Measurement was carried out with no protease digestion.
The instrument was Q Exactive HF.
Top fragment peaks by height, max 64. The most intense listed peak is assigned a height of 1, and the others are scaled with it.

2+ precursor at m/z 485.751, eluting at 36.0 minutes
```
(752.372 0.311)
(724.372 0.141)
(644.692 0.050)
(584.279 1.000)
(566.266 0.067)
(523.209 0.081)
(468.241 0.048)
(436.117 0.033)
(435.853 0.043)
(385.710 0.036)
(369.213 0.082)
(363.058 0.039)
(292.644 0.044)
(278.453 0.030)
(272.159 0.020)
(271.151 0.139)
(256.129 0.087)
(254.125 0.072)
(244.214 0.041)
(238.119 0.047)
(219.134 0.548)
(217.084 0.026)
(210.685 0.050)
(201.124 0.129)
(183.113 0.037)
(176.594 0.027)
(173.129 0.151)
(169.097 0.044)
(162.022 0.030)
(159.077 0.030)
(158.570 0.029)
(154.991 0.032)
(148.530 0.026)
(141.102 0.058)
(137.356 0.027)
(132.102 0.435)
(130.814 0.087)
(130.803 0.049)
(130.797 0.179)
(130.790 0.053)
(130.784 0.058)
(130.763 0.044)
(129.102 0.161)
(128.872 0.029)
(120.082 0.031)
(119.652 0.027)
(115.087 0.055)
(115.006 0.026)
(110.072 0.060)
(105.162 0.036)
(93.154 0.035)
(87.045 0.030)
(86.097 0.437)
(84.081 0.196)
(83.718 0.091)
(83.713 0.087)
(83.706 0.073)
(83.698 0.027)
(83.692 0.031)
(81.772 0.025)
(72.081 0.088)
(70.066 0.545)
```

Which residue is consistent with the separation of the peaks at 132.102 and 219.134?
Observed difference: 87.032. Matching residue: serine (S). Residue mass: 87.032.

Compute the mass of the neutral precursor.
That works out to 969.487 Da: (m/z − 1.00728) × 2.

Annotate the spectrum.
132.102,y1 +L
219.134,y2 +S
271.151,b2 +NR
584.279,b5 +PTD
292.644,b5++
752.372,b7 +PA
201.124,y2-H2O
272.159,y3-H2O
369.213,y4-H2O
254.125,b2-NH3
566.266,b5-H2O
724.372,a7
141.102,internal PA-CO
159.077,internal AS
169.097,internal PA
217.084,internal TD
238.119,internal PAS-H2O
256.129,internal PAS
70.066,imm(P)
86.097,imm(L/I)

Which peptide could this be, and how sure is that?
{"NRPTDPASL": "95%"}

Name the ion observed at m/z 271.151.
What appears at m/z 271.151 is b2, namely the first 2 residues (NR), charge 1+.